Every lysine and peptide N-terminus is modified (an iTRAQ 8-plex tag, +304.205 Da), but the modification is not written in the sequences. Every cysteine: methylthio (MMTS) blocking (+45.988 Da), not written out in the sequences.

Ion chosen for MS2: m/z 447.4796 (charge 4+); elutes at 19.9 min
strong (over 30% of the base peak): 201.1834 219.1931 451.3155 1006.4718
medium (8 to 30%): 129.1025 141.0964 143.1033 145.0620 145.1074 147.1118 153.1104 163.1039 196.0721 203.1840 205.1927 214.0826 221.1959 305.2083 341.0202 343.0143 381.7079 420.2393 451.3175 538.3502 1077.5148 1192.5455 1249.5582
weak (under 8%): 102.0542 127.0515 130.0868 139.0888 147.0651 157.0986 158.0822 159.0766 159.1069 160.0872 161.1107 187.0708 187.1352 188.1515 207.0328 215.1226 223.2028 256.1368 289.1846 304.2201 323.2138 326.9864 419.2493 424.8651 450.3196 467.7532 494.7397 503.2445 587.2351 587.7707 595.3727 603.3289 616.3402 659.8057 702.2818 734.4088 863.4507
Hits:
1. DRGEEDADGSK (99%)
PTMs: only the fixed ones; Bonds covered: 7 of 10; Precursor neutral mass: 1785.889 Da
Matched peaks: b6 = 1006.4718, b8 = 1192.5455, b7 = 1077.5148, y2 = 538.3502, b1 = 420.2393, b4 2+ = 381.7079, b9 = 1249.5582, y1 = 451.3175, b6-H2O 2+ = 494.7397, immonium E = 102.0542, y3 = 595.3727, b3-NH3 = 616.3402, y3-H2O 2+ = 289.1846, b8-H2O 2+ = 587.7707

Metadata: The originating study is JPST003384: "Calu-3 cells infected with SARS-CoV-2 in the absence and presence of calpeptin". The material is from Homo sapiens. Recorded for this sample: strain: Calu-3; material: cells. Peptides were generated by digestion with trypsin. Analysis was carried out on TripleTOF 5600.